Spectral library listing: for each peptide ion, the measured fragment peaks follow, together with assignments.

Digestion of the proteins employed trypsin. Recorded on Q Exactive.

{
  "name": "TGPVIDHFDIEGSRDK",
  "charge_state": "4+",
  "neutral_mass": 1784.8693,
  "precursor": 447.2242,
  "mass": [120.0810, 127.0868, 129.1023, 130.0863, 131.0814, 136.0758, 147.1127, 149.0235, 149.0442, 155.0814, 159.0760, 167.0555, 169.1334, 175.1192, 185.1649, 197.1283, 201.1232, 215.1387, 216.5217, 223.0634, 225.0424, 243.1335, 253.0930, 343.0178, 344.9960, 359.0281, 361.0262, 366.1760, 400.1609, 412.7004, 434.1994, 515.1863, 562.2945, 602.2894, 628.2690, 691.3378, 727.3410, 804.4211, 919.4457, 1066.5212],
  "intensity": [26, 11, 26, 6, 12, 11, 7, 24, 8, 12, 11, 14, 22, 6, 8, 12, 10, 8, 7, 8, 8, 6, 14, 7, 6, 25, 100, 7, 8, 8, 8, 7, 29, 8, 11, 17, 6, 10, 12, 8],
  "assignment": ["Imm-F", "", "y1-H2O", "y1-NH3", "a2", "", "y1", "", "", "", "b2", "", "", "", "", "", "", "", "", "", "", "", "", "", "", "", "", "int. IDH", "int. DHF", "", "", "int. DHFD", "y5", "y10++", "", "y6", "", "y7", "y8", "y9"]
}
Match confidence: 0.99

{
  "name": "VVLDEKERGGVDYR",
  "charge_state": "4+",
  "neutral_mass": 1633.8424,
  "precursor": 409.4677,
  "mass": [120.0809, 129.1024, 136.0613, 136.0755, 147.1127, 155.1175, 158.0923, 165.0544, 171.1488, 175.1188, 182.0805, 183.1129, 185.1654, 199.1440, 201.1231, 203.1205, 206.0914, 217.3236, 229.1180, 240.1339, 272.1721, 295.0690, 320.0081, 321.1549, 338.1820, 411.7151, 453.2101, 476.2387, 485.2437, 540.2851, 604.8005, 605.3035, 614.2896, 662.3186, 719.3678, 742.3763, 854.4047, 871.4286, 986.4509, 1099.5338],
  "intensity": [7, 20, 6, 13, 2, 2, 2, 5, 16, 16, 10, 10, 13, 5, 18, 2, 4, 12, 7, 4, 4, 9, 2, 6, 100, 2, 2, 2, 2, 2, 2, 2, 4, 11, 5, 9, 2, 10, 17, 5],
  "assignment": ["", "", "", "Imm-Y", "", "", "y1-NH3", "", "a2", "y1", "", "", "", "b2", "int. LD-CO", "", "", "", "int. LD", "", "", "", "", "y2-NH3", "y2", "y7++", "y3", "y8++", "", "y9++", "y10++", "y10++ iso1", "", "y11++", "", "", "", "", "", ""]
}
Match confidence: 0.99

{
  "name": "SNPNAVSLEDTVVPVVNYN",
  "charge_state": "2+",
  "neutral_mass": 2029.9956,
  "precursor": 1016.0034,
  "mass": [133.0608, 136.0757, 169.1335, 197.1286, 202.0822, 212.1030, 214.1188, 250.1183, 278.1136, 279.0948, 283.1402, 296.1247, 296.1968, 306.1092, 354.2135, 365.2191, 377.1812, 382.2076, 393.1400, 393.2120, 410.1676, 410.2401, 449.1768, 466.2031, 467.1882, 469.2381, 484.2146, 492.2092, 509.2360, 545.3093, 548.2455, 565.2715, 566.2545, 573.3043, 583.2820, 627.2960, 666.3226, 688.3318, 705.3563, 804.4219],
  "intensity": [17, 57, 62, 100, 12, 38, 40, 76, 50, 17, 64, 63, 64, 14, 17, 11, 18, 42, 14, 13, 19, 68, 10, 17, 18, 12, 34, 12, 14, 21, 10, 18, 15, 43, 28, 19, 10, 27, 66, 14],
  "assignment": ["y1", "Imm-Y", "", "", "b2", "", "", "", "y2-H2O", "y2-NH3", "int. PNA", "y2", "int. VVP", "", "", "", "int. VNY", "int. PNAV", "y3-NH3", "", "y3", "int. PVVN", "", "b5-H2O", "b5-NH3", "int. PNAVS", "b5", "y4-NH3", "y4", "", "", "b6-H2O", "b6-NH3", "int. PVVNY", "b6", "", "", "y6-NH3", "y6", "y7"]
}
Match confidence: 0.99